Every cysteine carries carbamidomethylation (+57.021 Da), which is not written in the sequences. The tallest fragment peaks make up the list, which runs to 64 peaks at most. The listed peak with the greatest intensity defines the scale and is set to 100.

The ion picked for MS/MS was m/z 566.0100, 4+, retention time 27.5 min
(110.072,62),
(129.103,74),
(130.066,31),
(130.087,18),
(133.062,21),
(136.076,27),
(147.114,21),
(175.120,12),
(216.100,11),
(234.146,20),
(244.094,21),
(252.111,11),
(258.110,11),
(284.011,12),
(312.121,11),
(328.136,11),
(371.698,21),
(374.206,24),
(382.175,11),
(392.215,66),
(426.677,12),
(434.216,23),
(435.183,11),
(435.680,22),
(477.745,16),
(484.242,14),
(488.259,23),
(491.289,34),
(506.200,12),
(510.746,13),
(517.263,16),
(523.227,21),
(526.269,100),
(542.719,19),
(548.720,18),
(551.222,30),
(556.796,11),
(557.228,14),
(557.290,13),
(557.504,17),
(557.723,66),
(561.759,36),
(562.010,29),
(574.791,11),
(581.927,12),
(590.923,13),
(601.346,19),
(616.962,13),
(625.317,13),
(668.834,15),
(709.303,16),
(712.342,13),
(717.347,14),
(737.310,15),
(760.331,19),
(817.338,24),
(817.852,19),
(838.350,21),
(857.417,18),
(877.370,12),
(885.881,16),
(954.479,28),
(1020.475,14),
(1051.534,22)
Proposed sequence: [Gln->pyro-Glu]-QSTNHWTSSTKYDNHVGTSK (0.90)
Elemental formula: C96H141N29O35 | Bond coverage: 15 of 19 | Species: Homo sapiens | Order taken from the database: S2-H5, G17-T18
Explained peaks:
147.11 → y1 +K
234.15 → y2 +S
392.22 → y4 +GT
491.29 → y5 +V
371.70 → y7^2 +NH
857.42 → y8 +D
1020.48 → y9 +Y
510.75 → y9^2
574.79 → y10^2 +K
625.32 → y11^2 +T
668.83 → y12^2 +S
712.34 → y13^2 +S
717.35 → y19^3
551.22 → b5
737.31 → b6 +W
838.35 → b7 +T
557.23 → b10^2 +SST
760.33 → b13^2 +KYD
817.34 → b14^2 +N
885.88 → b15^2 +H
590.92 → b15^3
129.10 → y1-18
130.09 → y1-17
374.21 → y4-18
548.72 → b10-17^2
877.37 → b15-17^2
523.23 → a5
561.76 → precursor-17^4
216.10 → int(TN)
252.11 → int(NH)
110.07 → imm(H)
136.08 → imm(Y)
562.01 → precursor-17^4 isotope

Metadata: The sample comes from Homo sapiens. Proteins were cut into peptides with trypsin. Fragmentation used: HCD.